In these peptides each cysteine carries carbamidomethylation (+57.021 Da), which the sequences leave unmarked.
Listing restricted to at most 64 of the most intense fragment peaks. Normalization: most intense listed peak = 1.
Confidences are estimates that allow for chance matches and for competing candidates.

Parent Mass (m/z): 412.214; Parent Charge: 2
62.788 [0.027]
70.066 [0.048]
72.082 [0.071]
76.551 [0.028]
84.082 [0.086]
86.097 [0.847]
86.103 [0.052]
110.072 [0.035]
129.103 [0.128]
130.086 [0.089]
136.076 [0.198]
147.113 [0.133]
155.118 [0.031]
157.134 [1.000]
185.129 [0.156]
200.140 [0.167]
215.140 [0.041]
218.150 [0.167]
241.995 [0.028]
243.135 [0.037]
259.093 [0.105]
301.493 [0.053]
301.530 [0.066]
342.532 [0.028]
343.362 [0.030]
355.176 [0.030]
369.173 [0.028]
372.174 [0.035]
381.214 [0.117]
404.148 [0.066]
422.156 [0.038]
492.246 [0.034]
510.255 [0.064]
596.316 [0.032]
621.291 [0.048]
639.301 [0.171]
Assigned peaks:
147.113,y1
218.150,y2
381.214,y3
510.255,y4
639.301,y5
185.129,b2
129.103,y1-H2O
130.086,y1-NH3
200.140,y2-H2O
492.246,y4-H2O
621.291,y5-H2O
157.134,a2
215.140,internal LE-CO
243.135,internal LE
259.093,internal EE
372.174,internal LEE
404.148,internal EEY-H2O
422.156,internal EEY
84.082,imm K-NH3
86.097,imm L/I
136.076,imm Y
Call: ALEEYAK, 70% or AIEEYAK, 25%
Mass alone cannot separate the I and L versions.

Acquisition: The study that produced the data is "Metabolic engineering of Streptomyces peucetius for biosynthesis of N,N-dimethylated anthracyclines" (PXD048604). Material from Streptomyces peucetius subsp. caesius was analysed. Digestion: trypsin. The peptide ions were fragmented by HCD; the mass spectrometer was Q Exactive HF.